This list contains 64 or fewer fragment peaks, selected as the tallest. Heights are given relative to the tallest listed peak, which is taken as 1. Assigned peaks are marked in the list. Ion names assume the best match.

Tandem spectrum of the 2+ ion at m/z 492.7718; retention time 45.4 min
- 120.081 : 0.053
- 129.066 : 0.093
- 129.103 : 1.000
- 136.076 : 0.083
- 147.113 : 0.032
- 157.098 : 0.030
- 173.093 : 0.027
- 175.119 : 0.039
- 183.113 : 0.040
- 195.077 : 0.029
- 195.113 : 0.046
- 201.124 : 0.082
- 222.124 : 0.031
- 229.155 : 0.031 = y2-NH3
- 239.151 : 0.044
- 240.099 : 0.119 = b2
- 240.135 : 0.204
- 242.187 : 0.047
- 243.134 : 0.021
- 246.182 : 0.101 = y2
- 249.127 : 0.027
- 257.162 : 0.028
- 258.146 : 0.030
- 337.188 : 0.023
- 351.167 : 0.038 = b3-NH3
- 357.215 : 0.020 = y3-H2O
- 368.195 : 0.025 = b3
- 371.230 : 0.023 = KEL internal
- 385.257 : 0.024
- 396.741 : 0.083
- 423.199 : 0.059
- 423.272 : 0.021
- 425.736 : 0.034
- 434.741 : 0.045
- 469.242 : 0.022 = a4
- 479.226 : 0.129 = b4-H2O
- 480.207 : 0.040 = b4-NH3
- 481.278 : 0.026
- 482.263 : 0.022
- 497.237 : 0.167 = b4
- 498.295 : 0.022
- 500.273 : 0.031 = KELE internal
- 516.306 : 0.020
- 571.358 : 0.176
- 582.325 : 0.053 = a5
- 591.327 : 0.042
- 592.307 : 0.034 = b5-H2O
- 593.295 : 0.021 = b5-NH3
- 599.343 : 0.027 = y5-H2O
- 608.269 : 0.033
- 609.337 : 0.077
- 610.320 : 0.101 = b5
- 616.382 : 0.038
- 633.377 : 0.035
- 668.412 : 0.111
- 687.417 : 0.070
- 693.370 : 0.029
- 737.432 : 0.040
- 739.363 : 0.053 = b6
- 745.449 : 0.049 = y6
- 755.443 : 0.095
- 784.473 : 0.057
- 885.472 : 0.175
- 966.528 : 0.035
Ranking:
* (pyro)-QQKELEKV	very high
Modifications: cyclisation to pyroglutamate on the N-terminus | Formula: C43H73N11O15 | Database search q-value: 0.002 | Organism: Homo sapiens | Neutral mass: 983.529 Da | Residues the ladder does not order: Q1-Q2, K7-V8

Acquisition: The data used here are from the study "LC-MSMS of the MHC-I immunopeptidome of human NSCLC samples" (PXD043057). The sample was prepared from Homo sapiens. Sample details: material: lung tumor tissue; clinical group: non-small cell lung carcinoma; extract: MHC class I immunoprecipitation (W6/32), eluted peptides. No protease was used to prepare these peptides. Instrument used: orbitrap.